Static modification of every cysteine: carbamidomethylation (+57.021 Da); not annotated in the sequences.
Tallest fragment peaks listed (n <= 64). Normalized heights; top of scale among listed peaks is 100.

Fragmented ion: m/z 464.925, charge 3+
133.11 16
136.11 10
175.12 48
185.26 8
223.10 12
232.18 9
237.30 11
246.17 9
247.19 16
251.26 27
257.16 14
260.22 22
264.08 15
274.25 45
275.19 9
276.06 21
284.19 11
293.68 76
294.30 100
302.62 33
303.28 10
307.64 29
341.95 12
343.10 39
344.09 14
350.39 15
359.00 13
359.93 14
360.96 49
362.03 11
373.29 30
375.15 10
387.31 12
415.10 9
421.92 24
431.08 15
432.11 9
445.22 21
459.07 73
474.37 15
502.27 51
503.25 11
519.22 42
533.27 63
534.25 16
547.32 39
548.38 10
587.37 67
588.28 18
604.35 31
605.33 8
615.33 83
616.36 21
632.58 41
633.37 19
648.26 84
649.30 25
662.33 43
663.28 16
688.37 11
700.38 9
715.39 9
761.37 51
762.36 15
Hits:
- KFQEALEMLRK, probability 99%
Theoretical neutral mass: 1391.7595 Da
Matched intensity: 23%
Bonds covered: 5 of 10
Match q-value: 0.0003
Protein: Sodium channel protein type 10 subunit alpha (SCN10A, Q9Y5Y9)
Protein positions: 417-427
Measured neutral mass: 1391.753 Da
Fragment annotation: 274.25 = y4²⁺, 276.06 = b2, 302.62 = b5²⁺, 303.28 = y2, 373.29 = y9³⁺, 431.08 = y7²⁺, 459.07 = parent-H2O³⁺, 533.27 = b4, 534.25 = b4+i, 547.32 = y4, 548.38 = y4+i, 604.35 = b5, 605.33 = b5+i

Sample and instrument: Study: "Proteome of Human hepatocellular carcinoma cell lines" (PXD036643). This one is from Homo sapiens. The sample: run type: fraction series; strain: HCCLM3; material: cultured cells; health: hepatocellular carcinoma; medium: DMEM with 10% fetal bovine serum; extract: whole-cell lysate tryptic peptides, high-pH reversed-phase fractionated; fraction: 2. Digest: trypsin. The mass spectrometer used was Q Exactive HF, with HCD as the fragmentation method. The fragment scans are low resolution (about ±0.5 m/z).